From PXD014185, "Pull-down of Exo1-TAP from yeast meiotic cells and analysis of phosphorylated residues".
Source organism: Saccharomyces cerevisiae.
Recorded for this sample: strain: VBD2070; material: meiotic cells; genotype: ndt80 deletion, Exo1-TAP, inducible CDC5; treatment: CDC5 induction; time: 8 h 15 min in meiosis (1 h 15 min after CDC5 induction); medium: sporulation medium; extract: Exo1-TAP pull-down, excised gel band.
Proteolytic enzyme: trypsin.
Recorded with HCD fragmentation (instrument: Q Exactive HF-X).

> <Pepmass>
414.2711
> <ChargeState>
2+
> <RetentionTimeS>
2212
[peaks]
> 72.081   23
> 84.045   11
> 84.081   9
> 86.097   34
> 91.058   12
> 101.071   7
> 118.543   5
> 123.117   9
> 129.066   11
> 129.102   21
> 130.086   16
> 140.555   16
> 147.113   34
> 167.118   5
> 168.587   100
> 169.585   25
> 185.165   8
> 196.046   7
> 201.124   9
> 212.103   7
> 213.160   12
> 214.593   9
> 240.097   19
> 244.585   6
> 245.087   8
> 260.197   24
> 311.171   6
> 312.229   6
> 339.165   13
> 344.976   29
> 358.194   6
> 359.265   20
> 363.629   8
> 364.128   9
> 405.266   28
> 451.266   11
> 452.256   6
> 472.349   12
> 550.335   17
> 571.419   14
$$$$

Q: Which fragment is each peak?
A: y1+ 147.113, y2+ 260.197, y3+ 359.265, y4+ 472.349, y5+ 571.419, y1-H2O+ 129.102, y1-NH3+ 130.086, b2-NH3+ 240.097, b3-NH3+ 339.165, b4-H2O+ 451.266, b5-H2O+ 550.335, a1+ 101.071, prec-H2O++ 405.266, internal VI-CO 185.165, internal VI 213.160, internal VIV 312.229, imm(V) 72.081, imm(Q-NH3) 84.045, imm(K-NH3) 84.081, imm(L/I) 86.097

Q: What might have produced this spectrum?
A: QQVIVLK
Est. probability: 0.99
Next best: none in contention

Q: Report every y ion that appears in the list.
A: y1, y2, y3, y4 and y5.